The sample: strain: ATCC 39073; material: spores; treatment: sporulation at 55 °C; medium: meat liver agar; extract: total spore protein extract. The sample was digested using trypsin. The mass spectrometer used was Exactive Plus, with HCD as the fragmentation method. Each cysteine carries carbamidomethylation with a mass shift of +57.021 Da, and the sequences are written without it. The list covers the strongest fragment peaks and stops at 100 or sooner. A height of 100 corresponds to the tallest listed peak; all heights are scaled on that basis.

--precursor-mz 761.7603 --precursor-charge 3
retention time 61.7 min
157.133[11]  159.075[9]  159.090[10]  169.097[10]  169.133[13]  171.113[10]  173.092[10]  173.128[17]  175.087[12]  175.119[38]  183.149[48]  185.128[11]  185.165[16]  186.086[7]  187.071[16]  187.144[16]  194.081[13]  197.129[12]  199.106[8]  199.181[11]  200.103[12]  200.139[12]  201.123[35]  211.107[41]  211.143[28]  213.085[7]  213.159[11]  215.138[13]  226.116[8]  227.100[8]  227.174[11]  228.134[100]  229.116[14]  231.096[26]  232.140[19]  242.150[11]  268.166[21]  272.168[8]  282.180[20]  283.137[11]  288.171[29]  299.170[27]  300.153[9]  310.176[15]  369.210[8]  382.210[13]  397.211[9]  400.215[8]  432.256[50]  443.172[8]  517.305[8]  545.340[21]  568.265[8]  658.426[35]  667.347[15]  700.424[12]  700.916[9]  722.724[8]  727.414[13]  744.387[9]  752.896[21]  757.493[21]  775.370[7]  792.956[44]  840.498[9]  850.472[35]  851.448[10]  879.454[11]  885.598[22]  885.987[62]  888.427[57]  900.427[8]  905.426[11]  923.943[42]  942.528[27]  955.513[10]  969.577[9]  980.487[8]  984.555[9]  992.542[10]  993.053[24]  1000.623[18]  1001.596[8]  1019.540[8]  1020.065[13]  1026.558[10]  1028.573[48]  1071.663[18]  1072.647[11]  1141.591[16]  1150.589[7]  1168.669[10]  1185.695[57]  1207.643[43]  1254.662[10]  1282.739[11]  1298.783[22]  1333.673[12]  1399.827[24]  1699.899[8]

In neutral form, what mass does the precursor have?
A neutral mass of 2282.259 Da follows from (m/z − 1.00728) × 3.

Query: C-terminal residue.
Arginine, written R.

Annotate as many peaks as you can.
internal LA-CO 157.133
internal AD-CO 159.075
internal IG 171.113
internal AT 173.092
internal IS-CO 173.128
y1+ 175.119
internal LA 185.128
internal VL-CO 185.165
internal GQ 186.086
internal AD 187.071
internal TL-CO 187.144
internal TL-H2O 197.129
internal LI-CO 199.181
internal QA 200.103
a2+ 200.139
internal IS 201.123
b2-NH3+ 211.107
internal VL 213.159
internal TL 215.138
internal LI 227.174
b2+ 228.134
y2+ 232.140
b3+ 299.170
internal LAD 300.153
b4-H2O+ 382.210
b4+ 400.215
y4+ 432.256
y5+ 545.340
y6+ 658.426
y7+ 757.493
y15++ 792.956
y16++ 850.472
y17++ 885.987
y18++ 942.528
y19++ 993.053
y9+ 1000.623
y20-NH3++ 1020.065
y20++ 1028.573
y11-NH3+ 1168.669
y11+ 1185.695
y12+ 1298.783
y13+ 1399.827

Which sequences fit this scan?
VQATLADGQTINADKVLISIGR (very high, 99%)

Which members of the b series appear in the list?
b2, b3 and b4.

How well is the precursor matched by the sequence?
-0.1 ppm, based on a calculated m/z of 761.7604.